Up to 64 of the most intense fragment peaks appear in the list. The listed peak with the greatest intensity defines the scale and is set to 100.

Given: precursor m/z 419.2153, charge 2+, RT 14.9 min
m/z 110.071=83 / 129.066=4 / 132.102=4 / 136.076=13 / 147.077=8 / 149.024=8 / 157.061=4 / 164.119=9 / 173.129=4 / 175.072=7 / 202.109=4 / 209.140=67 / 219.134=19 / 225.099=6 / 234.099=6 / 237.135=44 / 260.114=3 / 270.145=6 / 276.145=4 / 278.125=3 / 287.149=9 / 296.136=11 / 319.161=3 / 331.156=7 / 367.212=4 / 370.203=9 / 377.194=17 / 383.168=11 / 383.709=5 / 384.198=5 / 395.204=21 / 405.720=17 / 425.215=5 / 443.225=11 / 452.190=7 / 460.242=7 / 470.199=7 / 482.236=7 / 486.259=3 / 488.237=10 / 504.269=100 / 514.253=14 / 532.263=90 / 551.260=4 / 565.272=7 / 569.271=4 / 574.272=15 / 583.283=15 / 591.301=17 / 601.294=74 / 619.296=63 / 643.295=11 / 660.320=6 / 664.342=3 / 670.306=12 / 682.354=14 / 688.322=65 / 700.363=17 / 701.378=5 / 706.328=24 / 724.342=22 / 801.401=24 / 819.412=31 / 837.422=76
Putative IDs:
1) HVGTHSSL | high, 99%
Monoisotopic mass: 836.4141 Da
Intensity explained: 75%
Species: Homo sapiens
Peak labels: [(110.071, "imm(H)"), (132.102, "y1"), (147.077, "internal SS-28"), (157.061, "internal SS-18"), (175.072, "internal SS"), (209.140, "a2"), (219.134, "y2"), (225.099, "internal HS"), (237.135, "b2"), (276.145, "b3-18"), (278.125, "internal GTH-18"), (296.136, "internal GTH"), (367.212, "a4"), (377.194, "b4-18"), (383.168, "internal GTHS"), (395.204, "b4"), (425.215, "y4-18"), (443.225, "y4"), (504.269, "a5"), (514.253, "b5-18"), (532.263, "b5"), (583.283, "y6-18"), (591.301, "a6"), (601.294, "y6"), (619.296, "b6"), (682.354, "y7-18"), (688.322, "b7-18"), (700.363, "y7"), (706.328, "b7"), (837.422, "prec")]

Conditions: Sample species: Homo sapiens. Protease: none. The instrument was Orbitrap Ascend.